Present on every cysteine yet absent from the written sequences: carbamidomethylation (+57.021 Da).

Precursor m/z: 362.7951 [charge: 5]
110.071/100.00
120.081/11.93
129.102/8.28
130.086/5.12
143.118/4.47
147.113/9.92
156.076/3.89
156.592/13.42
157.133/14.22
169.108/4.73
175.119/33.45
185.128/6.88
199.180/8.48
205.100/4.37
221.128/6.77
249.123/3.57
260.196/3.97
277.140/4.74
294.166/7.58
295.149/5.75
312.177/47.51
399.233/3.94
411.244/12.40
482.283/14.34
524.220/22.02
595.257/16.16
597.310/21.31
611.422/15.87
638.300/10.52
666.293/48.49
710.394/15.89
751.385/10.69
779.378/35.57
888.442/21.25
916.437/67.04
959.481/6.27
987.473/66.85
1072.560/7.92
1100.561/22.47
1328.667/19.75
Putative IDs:
1. HRDDAALHALLDAVHR (99%)
Intensity explained: 88%; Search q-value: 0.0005; Measured neutral mass: 1808.939 Da; Order not shown by the fragments: H1-R2
Fragment ions:
175.119: y1 +R
312.177: y2 +H
156.592: y2^2
411.244: y3 +V
482.283: y4 +A
597.310: y5 +D
710.394: y6 +L
294.166: b2 +HR
205.100: b3^2 +D
524.220: b4 +D
595.257: b5 +A
666.293: b6 +A
779.378: b7 +L
916.437: b8 +H
987.473: b9 +A
1100.561: b10 +L
1328.667: b12 +LD
295.149: y2-NH3
277.140: b2-NH3
638.300: a6
751.385: a7
888.442: a8
959.481: a9
1072.560: a10
157.133: AL-CO internal
185.128: AL internal
110.071: imm. H

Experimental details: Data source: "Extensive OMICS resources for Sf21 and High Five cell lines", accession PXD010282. The study covers Spodoptera frugiperda and Trichoplusia ni. Sample conditions: strain: Sf21; material: cells; extract: tryptic peptides, high pH reversed-phase prefractionated; method: MaxQuant Andromeda peak list, HCD FTMS. The proteins had been digested by trypsin. The peak lists were processed by MaxQuant, which moves fragments of known charge to their 1+ m/z.